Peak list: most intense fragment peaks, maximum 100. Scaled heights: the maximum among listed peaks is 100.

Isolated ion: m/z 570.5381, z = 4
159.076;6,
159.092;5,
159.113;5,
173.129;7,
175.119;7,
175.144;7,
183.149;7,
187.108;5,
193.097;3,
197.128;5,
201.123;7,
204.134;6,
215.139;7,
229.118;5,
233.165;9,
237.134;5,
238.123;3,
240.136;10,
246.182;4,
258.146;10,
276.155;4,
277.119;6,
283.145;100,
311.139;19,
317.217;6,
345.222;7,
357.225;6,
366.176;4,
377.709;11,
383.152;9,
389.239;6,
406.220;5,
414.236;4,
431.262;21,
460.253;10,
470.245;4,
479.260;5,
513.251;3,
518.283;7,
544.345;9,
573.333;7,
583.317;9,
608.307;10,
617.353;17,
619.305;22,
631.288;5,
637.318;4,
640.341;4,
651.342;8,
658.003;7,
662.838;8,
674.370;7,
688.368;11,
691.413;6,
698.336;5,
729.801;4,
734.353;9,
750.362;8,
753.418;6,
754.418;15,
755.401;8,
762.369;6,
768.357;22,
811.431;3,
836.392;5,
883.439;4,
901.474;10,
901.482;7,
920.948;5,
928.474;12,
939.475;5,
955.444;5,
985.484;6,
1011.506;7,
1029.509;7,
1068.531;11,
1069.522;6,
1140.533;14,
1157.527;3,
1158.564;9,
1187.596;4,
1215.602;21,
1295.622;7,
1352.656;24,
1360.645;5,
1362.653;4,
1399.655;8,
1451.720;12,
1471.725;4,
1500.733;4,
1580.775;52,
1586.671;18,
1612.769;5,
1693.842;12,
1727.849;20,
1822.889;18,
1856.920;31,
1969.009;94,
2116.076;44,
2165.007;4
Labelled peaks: 283.15: a2, 1969.01: y16, 2116.08: y17, 619.31: y15^3+, 311.14: b2, 617.35: y5, 754.42: y6, 928.47: y15^2+, 377.71: y6^2+, 258.15: y2-18, 901.48: y7, 518.28: y4, 357.23: internal LSR, 389.24: y3, 1069.52: y8-18, 1360.65: b11-18, 406.22: b3-18, 1612.77: y13, 479.26: internal HVEL, 276.16: y2, 366.18: internal HVE, 637.32: y10^2+, 513.25: internal FHVE
Call: YFLSRPEIGEE[Carbamidomethyl]FHVELEK, probability 45%; YFLSRPEIGE[Carbamidomethyl]EFHVELEK, probability 20%; something unlisted, probability 35%
The site of the modification is ambiguous.

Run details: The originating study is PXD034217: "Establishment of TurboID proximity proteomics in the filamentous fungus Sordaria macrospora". In terms of species, the sample is from Sordaria macrospora. Sample conditions: material: mycelium; medium: Sordaria Westergaard's medium with 50 nM biotin and 40 mg/L arginine; time: 4 days growth; treatment: biotin boost 10 µM, 30 min; extract: biotin affinity purification (Strep-Tactin). The proteins had been digested by trypsin. Source instrument: Q Exactive HF. The software merged each recognised isotope cluster into one peak at charge 1.